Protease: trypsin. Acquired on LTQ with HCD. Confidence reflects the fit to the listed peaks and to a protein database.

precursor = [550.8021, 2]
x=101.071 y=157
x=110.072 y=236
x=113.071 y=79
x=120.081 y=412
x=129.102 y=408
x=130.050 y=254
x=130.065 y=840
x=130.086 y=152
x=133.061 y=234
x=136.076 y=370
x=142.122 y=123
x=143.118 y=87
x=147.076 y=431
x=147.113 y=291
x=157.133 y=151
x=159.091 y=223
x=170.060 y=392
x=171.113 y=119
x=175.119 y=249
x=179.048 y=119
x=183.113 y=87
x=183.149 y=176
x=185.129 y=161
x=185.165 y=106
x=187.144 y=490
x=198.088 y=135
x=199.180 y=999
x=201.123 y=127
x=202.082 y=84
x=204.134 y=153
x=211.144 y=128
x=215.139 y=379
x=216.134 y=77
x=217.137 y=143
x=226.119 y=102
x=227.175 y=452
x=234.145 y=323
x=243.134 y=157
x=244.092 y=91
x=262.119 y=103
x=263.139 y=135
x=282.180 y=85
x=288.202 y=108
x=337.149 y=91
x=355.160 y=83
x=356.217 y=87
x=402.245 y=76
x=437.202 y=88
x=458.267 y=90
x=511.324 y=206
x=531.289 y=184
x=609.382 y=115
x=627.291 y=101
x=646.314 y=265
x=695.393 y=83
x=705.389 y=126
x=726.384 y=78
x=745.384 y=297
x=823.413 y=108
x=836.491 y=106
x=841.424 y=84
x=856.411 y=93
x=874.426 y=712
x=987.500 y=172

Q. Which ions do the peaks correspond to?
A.
175.119	y1
288.202	y2
402.245	y3
531.289	y4
646.314	y5
745.384	y6
874.426	y7
227.175	b2
356.217	b3
856.411	y7-18
199.180	a2

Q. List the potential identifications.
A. LLEVDENLR (prob. 0.99)

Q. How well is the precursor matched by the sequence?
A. A theoretical m/z of 550.8009 puts the error at +2.1 ppm.

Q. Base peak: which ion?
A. You are looking at a2 at m/z 199.180, which corresponds to the first 2 residues (LL), charge 1+, minus CO.

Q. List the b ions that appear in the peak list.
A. b2 and b3.